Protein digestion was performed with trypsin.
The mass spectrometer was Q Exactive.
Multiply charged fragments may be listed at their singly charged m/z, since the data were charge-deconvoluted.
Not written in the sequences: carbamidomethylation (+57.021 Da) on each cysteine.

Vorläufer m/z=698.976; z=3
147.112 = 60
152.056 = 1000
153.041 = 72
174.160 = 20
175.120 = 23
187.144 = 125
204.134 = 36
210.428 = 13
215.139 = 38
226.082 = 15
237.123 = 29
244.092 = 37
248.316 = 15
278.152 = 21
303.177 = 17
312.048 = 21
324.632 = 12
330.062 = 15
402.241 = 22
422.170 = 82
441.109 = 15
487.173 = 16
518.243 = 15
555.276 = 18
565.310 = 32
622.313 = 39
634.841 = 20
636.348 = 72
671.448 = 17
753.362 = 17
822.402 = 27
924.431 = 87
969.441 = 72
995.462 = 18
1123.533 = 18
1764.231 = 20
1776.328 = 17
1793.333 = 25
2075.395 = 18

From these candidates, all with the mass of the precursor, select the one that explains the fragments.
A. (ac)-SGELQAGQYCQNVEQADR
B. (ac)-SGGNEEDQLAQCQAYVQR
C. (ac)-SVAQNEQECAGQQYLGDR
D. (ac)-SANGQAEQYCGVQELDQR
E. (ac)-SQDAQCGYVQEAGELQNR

B fits best. Matching b and y ions: 1 for A, 9 for B, 1 for C, 2 for D and 1 for E.

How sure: 99%
Fragment matches: y1 (175.120) | b3-H2O (226.082) | b3 (244.092) | y2 (303.177) | y3 (402.241) | b5 (487.173) | y8-NH3^2 (518.243) | y4 (565.310) | y5 (636.348) | y7 (924.431) | y9 (1123.533)